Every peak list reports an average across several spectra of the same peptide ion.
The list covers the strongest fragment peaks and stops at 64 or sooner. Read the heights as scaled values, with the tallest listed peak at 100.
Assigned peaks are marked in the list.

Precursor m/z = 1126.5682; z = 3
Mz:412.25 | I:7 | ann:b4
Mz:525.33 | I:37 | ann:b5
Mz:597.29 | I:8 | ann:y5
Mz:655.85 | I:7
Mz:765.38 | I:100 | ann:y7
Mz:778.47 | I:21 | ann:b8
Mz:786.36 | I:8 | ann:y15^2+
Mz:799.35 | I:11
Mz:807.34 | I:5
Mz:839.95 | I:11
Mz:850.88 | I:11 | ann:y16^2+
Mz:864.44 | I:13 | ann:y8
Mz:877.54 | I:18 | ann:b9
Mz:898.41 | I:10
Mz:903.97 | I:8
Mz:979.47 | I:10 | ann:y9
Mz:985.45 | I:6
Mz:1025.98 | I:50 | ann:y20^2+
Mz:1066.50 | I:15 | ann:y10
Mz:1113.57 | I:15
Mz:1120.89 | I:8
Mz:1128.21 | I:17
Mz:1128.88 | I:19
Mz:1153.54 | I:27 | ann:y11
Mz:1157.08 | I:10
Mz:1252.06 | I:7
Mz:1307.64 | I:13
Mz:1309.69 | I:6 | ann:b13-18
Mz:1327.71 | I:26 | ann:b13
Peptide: QIGLLPGVVFDSTPPGVEFGDVSSDVPASSTFR
How sure: 0.90
Calculated mass: 3376.6827 Da; Bonds covered: 13 of 32

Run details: The sample was obtained from Zea mays. These are CID spectra.